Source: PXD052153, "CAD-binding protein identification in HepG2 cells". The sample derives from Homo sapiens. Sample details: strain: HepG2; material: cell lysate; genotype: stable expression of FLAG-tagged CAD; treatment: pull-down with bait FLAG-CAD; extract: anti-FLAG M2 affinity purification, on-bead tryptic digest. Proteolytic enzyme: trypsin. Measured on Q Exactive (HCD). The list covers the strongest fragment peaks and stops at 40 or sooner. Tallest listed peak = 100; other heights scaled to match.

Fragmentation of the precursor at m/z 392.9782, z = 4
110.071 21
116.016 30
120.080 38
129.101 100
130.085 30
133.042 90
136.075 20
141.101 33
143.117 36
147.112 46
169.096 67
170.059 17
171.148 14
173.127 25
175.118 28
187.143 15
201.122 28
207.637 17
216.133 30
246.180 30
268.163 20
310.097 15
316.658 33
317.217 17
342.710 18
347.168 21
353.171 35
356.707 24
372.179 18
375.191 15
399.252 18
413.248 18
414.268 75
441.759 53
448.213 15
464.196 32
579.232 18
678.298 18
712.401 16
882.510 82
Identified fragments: 147.112 is y1, 246.180 is y2, 317.217 is y3, 414.268 is y4, 207.637 is y4++, 712.401 is b5, 356.707 is b5++, 413.248 is b6++, 882.510 is b7, 441.759 is b7++, 129.101 is y1-H2O, 130.085 is y1-NH3, 141.101 is b2-H2O++, 268.163 is PAV internal, 133.042 is Imm-C(cam)
ID: (+57.02)-KLRQELGIC(+57.02)PAVK, uncertain, 60%; alternatively K(+57.02)LRQELGIC(+57.02)PAVK, outside chance, 5%; alternatively KLRQE(+57.02)LGIC(+57.02)PAVK, outside chance, 5%
Neutral mass: 1567.884 Da